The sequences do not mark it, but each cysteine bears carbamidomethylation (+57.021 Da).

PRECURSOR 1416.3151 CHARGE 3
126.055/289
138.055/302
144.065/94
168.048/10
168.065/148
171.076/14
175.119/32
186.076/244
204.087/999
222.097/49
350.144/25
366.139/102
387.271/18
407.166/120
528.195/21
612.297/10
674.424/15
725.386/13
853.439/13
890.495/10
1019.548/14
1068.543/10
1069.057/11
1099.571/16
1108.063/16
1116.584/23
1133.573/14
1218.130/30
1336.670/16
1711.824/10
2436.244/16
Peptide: LDAPTNLQFVNETDSTVLVR carrying about 2013 Da of N-glycan of unsettled composition, taking the precursor as the M+2 isotope peak
P(correct): 90%
Other candidates: none in contention
Fragment assignments: oxonium HexNAc fragment = 138.06 | oxonium HexNAc fragment = 144.07 | oxonium HexNAc-2H2O = 168.07 | y(1) = 175.12 | oxonium HexNAc-H2O = 186.08 | oxonium HexNAc = 204.09 | oxonium HexHexNAc = 366.14 | y(3) = 387.27 | oxonium Hex2HexNAc = 528.20 | b(6) = 612.30 | y(6) = 674.42 | b(7) = 725.39 | b(8) = 853.44 | y(8) = 890.50 | y(9) = 1019.55 | b(10) = 1099.57 | Y0++ = 1116.58 | y(10) = 1133.57 | Y1++ = 1218.13

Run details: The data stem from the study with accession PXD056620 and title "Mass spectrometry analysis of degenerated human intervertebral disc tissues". Origin (species): Homo sapiens. The sample: material: intervertebral disc; clinical group: degenerative disc disease. Proteolytic enzyme: trypsin. The spectra come from Q Exactive HF, and fragmentation was by HCD.